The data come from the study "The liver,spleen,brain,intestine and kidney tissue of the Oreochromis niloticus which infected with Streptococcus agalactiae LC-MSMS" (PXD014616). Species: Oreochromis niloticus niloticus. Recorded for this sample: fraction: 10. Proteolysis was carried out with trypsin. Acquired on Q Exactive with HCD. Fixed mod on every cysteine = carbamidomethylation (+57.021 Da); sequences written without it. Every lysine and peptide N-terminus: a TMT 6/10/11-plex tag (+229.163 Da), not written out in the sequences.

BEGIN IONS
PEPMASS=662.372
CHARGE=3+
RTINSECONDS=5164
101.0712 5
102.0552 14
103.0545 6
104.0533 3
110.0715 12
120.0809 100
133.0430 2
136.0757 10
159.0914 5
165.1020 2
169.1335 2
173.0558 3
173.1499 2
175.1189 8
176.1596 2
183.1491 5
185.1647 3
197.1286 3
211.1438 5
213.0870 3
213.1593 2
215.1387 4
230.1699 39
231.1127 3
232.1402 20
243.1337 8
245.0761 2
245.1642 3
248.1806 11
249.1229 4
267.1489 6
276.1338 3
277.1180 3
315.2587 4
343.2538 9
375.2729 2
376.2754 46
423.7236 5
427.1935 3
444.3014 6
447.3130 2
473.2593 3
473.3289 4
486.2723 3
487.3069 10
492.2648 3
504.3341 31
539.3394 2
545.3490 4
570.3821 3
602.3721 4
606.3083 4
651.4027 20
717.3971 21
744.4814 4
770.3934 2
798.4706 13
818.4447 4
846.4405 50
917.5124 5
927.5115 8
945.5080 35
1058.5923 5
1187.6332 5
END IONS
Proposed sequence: ITTGDEVIEFFQK
How sure: near certain
Mods: only the fixed ones; Chemical formula: C86[13C]8H147N17[15N]2O27; Monoisotopic mass: 1984.0923 Da; Matched intensity: 75%; Bonds covered: 12 of 12; Taxon: Oreochromis niloticus
Peak labels: 101.07 imm(Q); 102.06 imm(E); 120.08 imm(F); 173.06 int. GD; 185.16 int. VI-CO; 213.16 int. VI; 215.14 int. IE-CO; 230.17 tag ion; 243.13 int. IE; 245.08 int. DE; 249.12 int. EF-CO; 276.13 int. FQ; 277.12 int. EF; 315.26 a1; 343.25 b1; 376.28 y1; 444.30 b2; 487.31 y2-NH3; 504.33 y2; 545.35 b3; 602.37 b4; 651.40 y3; 717.40 b5; 798.47 y4; 818.44 a6; 846.44 b6; 917.51 a7; 927.51 y5; 945.51 b7; 1058.59 b8; 1187.63 b9